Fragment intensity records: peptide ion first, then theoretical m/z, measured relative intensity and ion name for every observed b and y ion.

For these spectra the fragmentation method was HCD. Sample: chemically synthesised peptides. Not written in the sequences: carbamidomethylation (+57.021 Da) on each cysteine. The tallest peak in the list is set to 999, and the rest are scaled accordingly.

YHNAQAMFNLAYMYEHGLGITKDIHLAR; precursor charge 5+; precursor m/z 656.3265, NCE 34
175.119 475 y1
246.156 148 y2
248.653 145 y4^2+
301.130 434 b2
305.195 104 y5^2+
307.638 59 b5^2+
343.156 145 b6^2+
359.240 198 y3
362.709 51 y6^2+
408.677 44 b7^2+
415.172 226 b3
426.756 104 y7^2+
477.280 218 y8^2+
477.612 76 y13^3+
482.211 58 b8^2+
486.210 213 b4
496.299 350 y4
539.232 147 b9^2+
562.333 121 y10^2+
574.981 317 y15^3+
595.774 61 b10^2+
609.383 436 y5
614.268 326 b5
618.661 457 y16^3+
618.875 121 y11^2+
647.385 410 y12^2+
673.016 432 y17^3+
685.305 999 b6
696.695 410 y18^3+
715.915 753 y13^2+
724.410 565 y6
734.389 84 y19^3+
780.436 408 y14^2+
816.346 553 b7
852.505 203 y7
861.968 594 y15^2+
927.488 534 y16^2+
953.553 332 y8
963.414 141 b8
1009.020 294 y17^2+
1044.538 311 y18^2+
1077.457 200 b9
1123.658 227 y10
1293.764 219 y12

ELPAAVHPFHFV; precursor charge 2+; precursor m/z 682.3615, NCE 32
243.134 163 b2
265.155 129 y2
340.187 39 b3
392.200 51 y6^2+
402.214 253 y3
411.224 28 b4
477.253 72 y8^2+
482.261 46 b5
512.772 70 y9^2+
549.282 93 y4
550.288 46 b10^2+
561.298 999 y10^2+
581.329 77 b6
617.840 34 y11^2+
623.822 41 b11^2+
646.335 818 y5
718.388 102 b7
783.394 223 y6
882.462 128 y7
953.499 181 y8
1024.536 114 y9
1121.589 488 y10

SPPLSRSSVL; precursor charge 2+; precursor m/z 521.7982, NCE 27
132.102 39 y1
185.092 308 b2
231.170 18 y2
282.145 35 b3
363.201 6 b7^2+
395.229 17 b4
406.717 26 b8^2+
429.756 196 y8^2+
456.251 54 b9^2+
478.282 386 y9^2+
482.261 3 b5
561.336 13 y5
638.362 7 b6
648.367 85 y6
725.394 5 b7
761.452 80 y7
812.426 41 b8
858.504 999 y8
911.495 40 b9
955.557 4 y9

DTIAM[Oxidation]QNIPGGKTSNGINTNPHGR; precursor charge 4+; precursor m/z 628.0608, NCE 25
217.082 169 b2
232.140 20 y2
233.630 29 y4^2+
330.166 127 b3
341.175 26 y6^2+
398.196 63 y7^2+
401.203 97 b4
466.252 153 y4
483.249 15 y9^2+
503.922 19 y15^3+
536.273 671 y16^3+
540.271 16 y10^2+
548.238 54 b5
573.968 53 y17^3+
580.295 48 y5
634.311 23 y12^2+
654.668 164 y19^3+
681.343 43 y6
703.680 357 y20^3+
726.869 18 y14^2+
727.359 742 y21^3+
755.379 53 y15^2+
765.054 169 y22^3+
790.340 59 b7
795.386 196 y7
801.383 25 b16^2+
803.906 999 y16^2+
860.448 59 y17^2+
903.424 89 b8
917.469 65 y18^2+
965.491 19 y9
981.499 73 y19^2+

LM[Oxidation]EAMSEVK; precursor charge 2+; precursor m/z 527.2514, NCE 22
147.113 70 y1
246.181 137 y2
261.127 342 b2
375.224 18 y3
390.169 118 b3
461.206 65 b4
462.256 92 y4
470.709 280 y8^2+
592.247 40 b5
593.296 111 y5
664.333 197 y6
679.279 11 b6
793.376 999 y7
808.322 56 b7
907.390 32 b8
940.411 128 y8

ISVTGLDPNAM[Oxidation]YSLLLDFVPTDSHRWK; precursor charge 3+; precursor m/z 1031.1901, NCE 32
147.113 70 y1
201.123 335 b2
300.192 53 b3
333.192 30 y2
401.239 95 b4
458.261 78 b5
489.293 46 y3
513.759 298 y8^2+
626.352 46 y4
636.828 37 y10^2+
686.372 100 b7
694.341 60 y11^2+
713.384 263 y5
907.483 87 y15^2+
929.459 53 y7
989.015 67 y16^2+
1026.512 999 y8
1062.533 48 y17^2+
1115.540 41 b11
1125.580 122 y9
1203.599 539 y20^2+
1261.113 78 y21^2+
1272.648 198 y10
1317.655 85 y22^2+
1346.165 91 y23^2+
1387.675 159 y11
1396.689 101 y24^2+
1500.759 119 y12
1613.844 66 y13

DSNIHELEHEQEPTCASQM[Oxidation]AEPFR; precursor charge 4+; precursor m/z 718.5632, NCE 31
175.119 157 y1
203.066 31 b2
210.124 60 y3^2+
284.130 15 b5^2+
317.109 128 b3
322.187 53 y2
383.681 55 y6^2+
419.240 999 y3
430.193 75 b4
447.711 39 y7^2+
487.880 27 b12^3+
491.227 27 y8^2+
520.230 7 b13^3+
538.244 66 b9^2+
548.283 327 y4
553.913 57 b14^3+
567.252 96 b5
602.765 112 b10^2+
606.760 21 y10^2+
607.257 20 b15^3+
619.320 798 y5
645.277 28 y16^3+
657.284 6 y11^2+
659.946 111 b17^3+
666.794 226 b11^2+
688.291 19 y17^3+
696.295 121 b6
705.811 15 y12^2+
731.316 906 b12^2+
751.644 49 b19^3+
766.355 470 y6
775.323 31 b20^3+
779.842 107 b13^2+
809.379 85 b7
830.366 247 b14^2+
852.381 6 y21^3+
894.414 114 y7
910.381 138 b15^2+
938.421 113 b8
945.900 108 b16^2+
967.412 8 y16^2+
981.446 144 y8
989.416 54 b17^2+
1052.483 28 y9
1053.445 42 b18^2+
1075.480 66 b9
1204.523 56 b10
1212.514 22 y10
1332.582 47 b11
1461.624 166 b12

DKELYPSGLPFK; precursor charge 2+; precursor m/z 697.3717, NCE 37
147.113 144 y1
244.129 162 b2
294.181 188 y2
373.172 225 b3
373.216 85 y7^2+
391.234 999 y3
486.256 99 b4
502.258 4 b9^2+
504.318 37 y4
561.340 52 y5
639.858 4 y11^2+
648.372 50 y6
649.319 62 b5
745.424 401 y7
890.425 33 b8
908.488 142 y8
1003.509 28 b9
1021.572 51 y9
1150.614 39 y10